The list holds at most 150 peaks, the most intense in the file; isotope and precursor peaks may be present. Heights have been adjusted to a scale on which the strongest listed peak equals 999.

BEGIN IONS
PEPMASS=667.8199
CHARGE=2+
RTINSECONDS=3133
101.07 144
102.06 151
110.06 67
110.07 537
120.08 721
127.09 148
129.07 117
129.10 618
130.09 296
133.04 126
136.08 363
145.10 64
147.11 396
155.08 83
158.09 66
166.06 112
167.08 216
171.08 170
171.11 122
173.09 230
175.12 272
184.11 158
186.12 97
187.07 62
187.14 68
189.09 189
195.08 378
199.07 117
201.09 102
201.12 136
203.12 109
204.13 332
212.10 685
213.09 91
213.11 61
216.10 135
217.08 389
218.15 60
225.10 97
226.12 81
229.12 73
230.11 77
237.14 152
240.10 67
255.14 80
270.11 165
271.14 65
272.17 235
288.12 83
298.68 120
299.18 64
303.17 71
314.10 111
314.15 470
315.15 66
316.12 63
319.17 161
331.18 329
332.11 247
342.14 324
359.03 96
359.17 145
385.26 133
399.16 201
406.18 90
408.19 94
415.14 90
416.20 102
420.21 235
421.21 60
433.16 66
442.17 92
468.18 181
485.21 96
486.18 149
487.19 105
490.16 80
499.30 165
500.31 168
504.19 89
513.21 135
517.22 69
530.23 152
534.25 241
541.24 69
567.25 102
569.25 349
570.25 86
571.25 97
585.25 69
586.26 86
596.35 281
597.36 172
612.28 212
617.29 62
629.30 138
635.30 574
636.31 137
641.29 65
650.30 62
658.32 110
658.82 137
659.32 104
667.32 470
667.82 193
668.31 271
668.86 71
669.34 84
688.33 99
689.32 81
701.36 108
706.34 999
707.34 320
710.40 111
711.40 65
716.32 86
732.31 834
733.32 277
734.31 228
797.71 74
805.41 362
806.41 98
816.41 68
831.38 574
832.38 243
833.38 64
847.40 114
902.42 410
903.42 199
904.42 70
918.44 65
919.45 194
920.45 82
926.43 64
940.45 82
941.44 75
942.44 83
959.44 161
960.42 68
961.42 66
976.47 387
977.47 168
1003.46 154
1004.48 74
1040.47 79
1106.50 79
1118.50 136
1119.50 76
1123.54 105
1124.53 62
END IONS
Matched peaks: 101.07 -> imm(Q) | 120.08 -> imm(F) | 127.09 -> a1+ | 129.10 -> y1-H2O+ | 130.09 -> y1-NH3+ | 145.10 -> internal-AT-CO | 147.11 -> y1+ | 155.08 -> b1+ | 171.11 -> internal-VA | 173.09 -> internal-AT | 184.11 -> a2+ | 186.12 -> y2-H2O+ | 189.09 -> internal-TD-CO | 195.08 -> b2-NH3+ | 199.07 -> internal-TD-H2O | 204.13 -> y2+ | 212.10 -> b2+ | 213.11 -> b2+ isotope | 216.10 -> internal-TN | 217.08 -> internal-TD | 271.14 -> internal-GNV | 331.18 -> a3+ | 342.14 -> b3-NH3+ | 359.17 -> b3+ | 399.16 -> b4-NH3+ | 416.20 -> b4+ | 420.21 -> y4+ | 421.21 -> y4+ isotope | 513.21 -> b5-NH3+ | 517.22 -> y5-NH3+ | 530.23 -> b5+ | 534.25 -> y5+ | 612.28 -> b6-NH3+ | 617.29 -> y6-H2O+ | 629.30 -> b6+ | 635.30 -> y6+ | 636.31 -> y6+ isotope | 667.82 -> parent++ | 688.33 -> y7-H2O+ | 689.32 -> y7-H2O+ isotope | 706.34 -> y7+ | 707.34 -> y7+ isotope | 805.41 -> y8+ | 806.41 -> y8+ isotope | 902.42 -> y9-NH3+ | 903.42 -> y9-NH3+ isotope | 904.42 -> y9-NH3+ 2nd isotope | 919.45 -> y9+ | 920.45 -> y9+ isotope | 959.44 -> y10-NH3+ | 976.47 -> y10+ | 977.47 -> y10+ isotope | 1106.50 -> y11-NH3+ | 1123.54 -> y11+
Likeliest peptide: [+26.0157]-QGFGNVATNTDGK
Match probability: 80%
Precursor neutral mass: 1333.625 Da

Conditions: The biological source of the sample is Homo sapiens. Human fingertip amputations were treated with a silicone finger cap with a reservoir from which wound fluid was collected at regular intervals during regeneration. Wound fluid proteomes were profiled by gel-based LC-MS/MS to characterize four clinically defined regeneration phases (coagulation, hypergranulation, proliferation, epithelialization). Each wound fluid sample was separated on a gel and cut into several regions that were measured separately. Recorded for this sample: material: wound fluid; clinical group: fingertip amputation wound; treatment: silicone finger cap. The peptides result from digestion with trypsin. Tandem mass spectra were obtained on Q Exactive HF.